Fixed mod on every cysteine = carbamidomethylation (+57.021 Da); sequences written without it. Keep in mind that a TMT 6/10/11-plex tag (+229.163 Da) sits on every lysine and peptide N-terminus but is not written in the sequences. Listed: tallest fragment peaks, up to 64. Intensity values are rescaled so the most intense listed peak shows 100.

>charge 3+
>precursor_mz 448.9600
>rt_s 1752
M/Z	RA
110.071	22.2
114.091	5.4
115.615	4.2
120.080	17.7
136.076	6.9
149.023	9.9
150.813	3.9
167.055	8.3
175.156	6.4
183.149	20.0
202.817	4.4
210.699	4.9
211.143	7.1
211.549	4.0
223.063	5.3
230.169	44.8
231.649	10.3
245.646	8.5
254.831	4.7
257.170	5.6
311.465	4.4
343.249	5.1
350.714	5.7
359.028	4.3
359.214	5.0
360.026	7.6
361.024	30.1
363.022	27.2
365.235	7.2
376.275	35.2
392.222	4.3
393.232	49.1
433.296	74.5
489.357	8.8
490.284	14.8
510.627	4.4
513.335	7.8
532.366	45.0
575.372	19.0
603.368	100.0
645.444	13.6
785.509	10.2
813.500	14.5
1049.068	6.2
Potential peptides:
1. YPLPLVGK (confidence 0.99)
PTMs: only the fixed ones; Theoretical neutral mass: 1343.8583 Da; Matched intensity: 65%; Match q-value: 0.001; Source protein: NADH-cytochrome b5 reductase 2 (CYB5R2, Q5ZHX7); Position in protein: 46-53; Neutral mass: 1343.858 Da; Order taken from the database: none
Fragment assignments:
imm(Y)	136.076
int PL-CO	183.149
int PL	211.143
whole tag	230.169
a1+	365.235
y1+	376.275
b1+	393.232
y2+	433.296
b2+	490.284
y3+	532.366
a3+	575.372
b3+	603.368
y4+	645.444
a5+	785.509
b5+	813.500

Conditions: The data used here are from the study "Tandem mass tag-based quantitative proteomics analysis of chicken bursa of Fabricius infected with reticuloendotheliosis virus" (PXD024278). This sample is of Gallus gallus origin. Recorded for this sample: strain: specific-pathogen-free chicken; material: bursa of Fabricius; fraction: 8. The proteins underwent trypsin digestion. Instrument and fragmentation method: Q Exactive Plus, HCD.